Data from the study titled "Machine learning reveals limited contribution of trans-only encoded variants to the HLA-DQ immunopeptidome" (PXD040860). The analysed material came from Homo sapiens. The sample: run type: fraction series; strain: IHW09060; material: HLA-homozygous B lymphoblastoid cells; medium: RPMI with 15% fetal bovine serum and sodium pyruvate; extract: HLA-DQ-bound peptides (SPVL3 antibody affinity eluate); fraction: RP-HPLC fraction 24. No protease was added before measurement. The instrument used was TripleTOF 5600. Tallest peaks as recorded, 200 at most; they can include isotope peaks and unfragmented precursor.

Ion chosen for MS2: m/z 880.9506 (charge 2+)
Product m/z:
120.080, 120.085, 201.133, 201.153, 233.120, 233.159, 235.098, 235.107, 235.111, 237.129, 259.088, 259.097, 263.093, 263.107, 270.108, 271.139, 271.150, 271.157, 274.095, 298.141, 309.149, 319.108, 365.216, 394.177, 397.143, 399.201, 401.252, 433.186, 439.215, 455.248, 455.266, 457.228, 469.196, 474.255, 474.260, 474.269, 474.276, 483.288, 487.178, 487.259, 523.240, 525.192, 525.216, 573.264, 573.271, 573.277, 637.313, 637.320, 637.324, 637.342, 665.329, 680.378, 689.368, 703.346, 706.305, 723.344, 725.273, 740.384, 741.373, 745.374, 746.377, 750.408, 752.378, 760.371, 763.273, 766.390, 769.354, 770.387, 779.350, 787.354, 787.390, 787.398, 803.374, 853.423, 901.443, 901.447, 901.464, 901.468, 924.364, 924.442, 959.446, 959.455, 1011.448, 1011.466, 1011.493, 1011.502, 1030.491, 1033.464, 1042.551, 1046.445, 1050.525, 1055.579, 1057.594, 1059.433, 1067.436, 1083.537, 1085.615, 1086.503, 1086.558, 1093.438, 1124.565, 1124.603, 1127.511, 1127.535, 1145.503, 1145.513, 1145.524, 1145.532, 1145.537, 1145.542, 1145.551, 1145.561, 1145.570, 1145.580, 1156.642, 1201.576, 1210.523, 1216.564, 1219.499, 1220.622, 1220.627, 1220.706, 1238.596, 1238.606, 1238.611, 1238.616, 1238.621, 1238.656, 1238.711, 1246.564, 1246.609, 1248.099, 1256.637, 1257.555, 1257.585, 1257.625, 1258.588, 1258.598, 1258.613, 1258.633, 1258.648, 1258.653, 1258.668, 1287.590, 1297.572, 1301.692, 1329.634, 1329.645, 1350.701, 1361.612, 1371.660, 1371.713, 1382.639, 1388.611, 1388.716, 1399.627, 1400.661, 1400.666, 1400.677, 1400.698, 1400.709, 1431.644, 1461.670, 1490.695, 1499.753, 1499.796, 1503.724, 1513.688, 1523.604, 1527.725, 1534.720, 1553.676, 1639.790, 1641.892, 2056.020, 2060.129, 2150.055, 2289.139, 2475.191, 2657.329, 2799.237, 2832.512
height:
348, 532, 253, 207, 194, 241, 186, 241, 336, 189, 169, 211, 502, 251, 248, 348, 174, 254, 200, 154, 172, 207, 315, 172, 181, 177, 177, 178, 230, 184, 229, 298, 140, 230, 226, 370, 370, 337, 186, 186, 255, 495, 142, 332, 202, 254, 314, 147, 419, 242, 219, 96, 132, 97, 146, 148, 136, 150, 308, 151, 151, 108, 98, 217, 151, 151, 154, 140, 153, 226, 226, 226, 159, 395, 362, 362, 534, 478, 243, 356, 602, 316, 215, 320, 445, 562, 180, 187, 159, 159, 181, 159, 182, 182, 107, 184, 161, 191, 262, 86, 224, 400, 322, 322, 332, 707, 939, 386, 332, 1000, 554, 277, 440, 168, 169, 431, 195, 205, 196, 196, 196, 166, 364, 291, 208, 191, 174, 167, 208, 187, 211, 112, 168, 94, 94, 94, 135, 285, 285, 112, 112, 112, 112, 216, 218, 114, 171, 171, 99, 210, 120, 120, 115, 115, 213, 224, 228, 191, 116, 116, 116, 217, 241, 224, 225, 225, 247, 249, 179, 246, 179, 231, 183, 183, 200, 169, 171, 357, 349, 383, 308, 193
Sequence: DFFINLSATDYPTRT
Match probability: 0.99
Mods: none | Formula: C80H117N19O26 | Matched intensity: 11% | From protein: Xylosyltransferase 2 (XYLT2, Q9H1B5) | Location: 323-337 | Protein's organism: Homo sapiens
What each peak is: imm(F) = 120.080, a(2) = 235.107, b(2) = 263.107, y(4)-NH3 = 457.228, y(4) = 474.269, b(4) = 523.240, b(5) = 637.313, y(5) = 637.324, y(13)-NH3^2 = 741.373, b(6) = 750.408, y(6) = 752.378, y(7) = 853.423, y(8) = 924.442, y(9) = 1011.466, b(10) = 1124.565, y(11)-H2O = 1220.622, y(11) = 1238.606, b(11) = 1287.590